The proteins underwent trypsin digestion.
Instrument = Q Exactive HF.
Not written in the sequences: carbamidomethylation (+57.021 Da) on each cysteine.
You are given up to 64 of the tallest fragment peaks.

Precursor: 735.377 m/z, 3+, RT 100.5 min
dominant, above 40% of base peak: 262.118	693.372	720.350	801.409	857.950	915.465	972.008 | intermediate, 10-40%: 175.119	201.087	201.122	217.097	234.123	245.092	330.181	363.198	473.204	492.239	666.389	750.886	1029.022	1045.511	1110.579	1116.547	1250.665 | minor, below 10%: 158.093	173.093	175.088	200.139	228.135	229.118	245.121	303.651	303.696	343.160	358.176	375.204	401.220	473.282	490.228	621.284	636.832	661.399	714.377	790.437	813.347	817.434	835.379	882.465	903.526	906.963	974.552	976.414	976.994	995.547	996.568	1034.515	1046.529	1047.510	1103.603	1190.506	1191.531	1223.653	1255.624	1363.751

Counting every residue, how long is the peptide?
It has 19 residues.

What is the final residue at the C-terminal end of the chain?
Arginine, i.e. R.

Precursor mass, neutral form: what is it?
With 1.00728 as the proton mass, (m/z − 1.00728) × 3 = 2203.109 Da.

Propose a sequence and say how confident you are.
FNIDITDLRAPLDVEETSR 99%

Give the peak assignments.
158.093: y1-NH3 | 175.119: y1 | 200.139: int NI-CO | 201.122: int ID-CO | 228.135: int NI | 229.118: int ID | 234.123: a2 | 245.092: b2-NH3 | 245.121: y2-NH3 | 262.118: b2 | 343.160: int NID | 358.176: b3-NH3 | 363.198: y3 | 375.204: b3 | 473.204: b4-NH3 | 490.228: b4 | 492.239: y4 | 621.284: y5 | 636.832: y11(2+) | 693.372: y12(2+) | 720.350: y6 | 750.886: y13(2+) | 801.409: y14(2+) | 835.379: y7 | 857.950: y15(2+) | 915.465: y16(2+) | 1029.022: y18(2+) | 1045.511: y9 | 1116.547: y10 | 1255.624: y11-NH3

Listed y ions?
y1, y3, y4, y5, y6, y7, y9, y10, y11, y12, y13, y14, y15, y16 and y18.

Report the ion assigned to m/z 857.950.
m/z 857.950: y15(2+), the last 15 residues (ITDLRAPLDVEETSR), charge 2+.

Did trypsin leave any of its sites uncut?
Yes, 1: after R9.